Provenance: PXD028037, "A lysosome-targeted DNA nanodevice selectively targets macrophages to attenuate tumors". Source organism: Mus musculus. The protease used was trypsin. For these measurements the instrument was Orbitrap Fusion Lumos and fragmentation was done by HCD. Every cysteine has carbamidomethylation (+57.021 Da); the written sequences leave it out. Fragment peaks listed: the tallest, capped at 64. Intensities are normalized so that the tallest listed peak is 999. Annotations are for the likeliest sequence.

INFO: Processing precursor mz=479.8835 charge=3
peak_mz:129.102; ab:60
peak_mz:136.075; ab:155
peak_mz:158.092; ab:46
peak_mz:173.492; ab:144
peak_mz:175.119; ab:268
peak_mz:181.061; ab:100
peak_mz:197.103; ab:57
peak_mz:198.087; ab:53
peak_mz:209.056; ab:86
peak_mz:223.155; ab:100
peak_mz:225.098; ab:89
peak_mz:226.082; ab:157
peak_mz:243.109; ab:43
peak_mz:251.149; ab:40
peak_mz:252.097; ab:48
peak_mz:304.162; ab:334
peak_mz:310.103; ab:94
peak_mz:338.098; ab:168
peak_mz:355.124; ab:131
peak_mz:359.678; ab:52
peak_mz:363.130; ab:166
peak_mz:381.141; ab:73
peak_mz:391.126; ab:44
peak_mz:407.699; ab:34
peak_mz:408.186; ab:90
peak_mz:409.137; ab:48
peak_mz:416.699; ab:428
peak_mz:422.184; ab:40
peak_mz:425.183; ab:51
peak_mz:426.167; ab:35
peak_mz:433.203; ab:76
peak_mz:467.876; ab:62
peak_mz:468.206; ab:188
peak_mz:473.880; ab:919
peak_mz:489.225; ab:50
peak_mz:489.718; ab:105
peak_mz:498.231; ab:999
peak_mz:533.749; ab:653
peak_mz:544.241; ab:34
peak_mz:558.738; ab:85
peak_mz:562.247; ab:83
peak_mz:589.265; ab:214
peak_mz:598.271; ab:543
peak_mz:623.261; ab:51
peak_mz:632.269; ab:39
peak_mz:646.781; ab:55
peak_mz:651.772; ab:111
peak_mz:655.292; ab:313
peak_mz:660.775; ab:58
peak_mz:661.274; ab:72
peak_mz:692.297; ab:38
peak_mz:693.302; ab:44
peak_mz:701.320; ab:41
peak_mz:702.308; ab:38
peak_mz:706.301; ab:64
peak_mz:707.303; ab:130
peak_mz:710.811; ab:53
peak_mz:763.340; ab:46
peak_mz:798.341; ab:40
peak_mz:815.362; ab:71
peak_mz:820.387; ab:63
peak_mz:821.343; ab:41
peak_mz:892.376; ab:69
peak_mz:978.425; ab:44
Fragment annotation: immonium Y 136.075 | y1-NH3 158.092 | y1 175.119 | b2-H2O 225.098 | b2-NH3 226.082 | b2 243.109 | y2 304.162 | b3-NH3 355.124 | y5²⁺ 359.678 | y6-H2O²⁺ 407.699 | y6-NH3²⁺ 408.186 | y6²⁺ 416.699 | y3 433.203 | parent-H2O³⁺ 473.880 | y7-H2O²⁺ 489.225 | y7-NH3²⁺ 489.718 | y7²⁺ 498.231 | y8²⁺ 533.749 | y4-H2O 544.241 | b9-H2O²⁺ 558.738 | y4 562.247 | y9-H2O²⁺ 589.265 | y9²⁺ 598.271 | b10-H2O²⁺ 623.261 | b10²⁺ 632.269 | y10-NH3²⁺ 646.781 | y10²⁺ 655.292 | y5-NH3 701.320 | y6-NH3 815.362 | y7-NH3 978.425
Peptide call: QNEAYNREEER
Confidence in the match: 99%
Molecular formula: C57H88N20O24
Monoisotopic mass: 1436.6280 Da
Mass error: +0.4 ppm
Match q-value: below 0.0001
Taxon: Mus musculus
Neutral mass: 1436.629 Da
Order not fixed by the main ion series: none